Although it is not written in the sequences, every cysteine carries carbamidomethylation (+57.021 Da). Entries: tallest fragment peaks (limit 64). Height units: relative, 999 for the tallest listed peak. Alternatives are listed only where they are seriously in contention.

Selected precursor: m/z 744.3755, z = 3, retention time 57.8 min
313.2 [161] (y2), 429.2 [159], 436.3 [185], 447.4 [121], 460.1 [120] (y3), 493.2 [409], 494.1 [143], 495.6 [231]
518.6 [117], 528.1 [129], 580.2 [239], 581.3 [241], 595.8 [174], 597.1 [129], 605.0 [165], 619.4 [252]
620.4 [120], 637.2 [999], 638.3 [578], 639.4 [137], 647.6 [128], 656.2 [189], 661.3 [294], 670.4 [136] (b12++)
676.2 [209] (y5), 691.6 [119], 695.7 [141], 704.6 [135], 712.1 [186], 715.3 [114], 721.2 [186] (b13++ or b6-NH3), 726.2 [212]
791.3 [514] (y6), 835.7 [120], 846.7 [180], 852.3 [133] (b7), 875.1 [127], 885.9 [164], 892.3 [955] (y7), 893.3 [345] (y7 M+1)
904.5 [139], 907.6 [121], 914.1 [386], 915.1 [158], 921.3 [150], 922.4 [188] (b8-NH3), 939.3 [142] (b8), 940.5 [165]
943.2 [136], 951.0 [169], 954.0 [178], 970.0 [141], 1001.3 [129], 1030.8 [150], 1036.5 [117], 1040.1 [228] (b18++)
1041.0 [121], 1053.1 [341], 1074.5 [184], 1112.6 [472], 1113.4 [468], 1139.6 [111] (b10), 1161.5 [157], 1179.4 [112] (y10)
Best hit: VIHLQFNSISSLTDDTFCK(+6) - 99%
Precursor error: +0.5 ppm; Explained intensity: 25%; Bond coverage: 10 of 18; Protein match: Mimecan (Ogn, Q62000); Position in protein: 238-256; Species: Mus musculus; Order not fixed by the main ion series: V1-N7, S11-L12, D15-T16

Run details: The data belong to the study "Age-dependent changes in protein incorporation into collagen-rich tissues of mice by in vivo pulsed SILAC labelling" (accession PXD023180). Organism of origin: Mus musculus. Conditions of this sample: treatment: pulsed SILAC heavy lysine diet. The digestion used trypsin. Fragment ions were generated by CID. Fragment masses are of low resolution, good to about 0.5 m/z.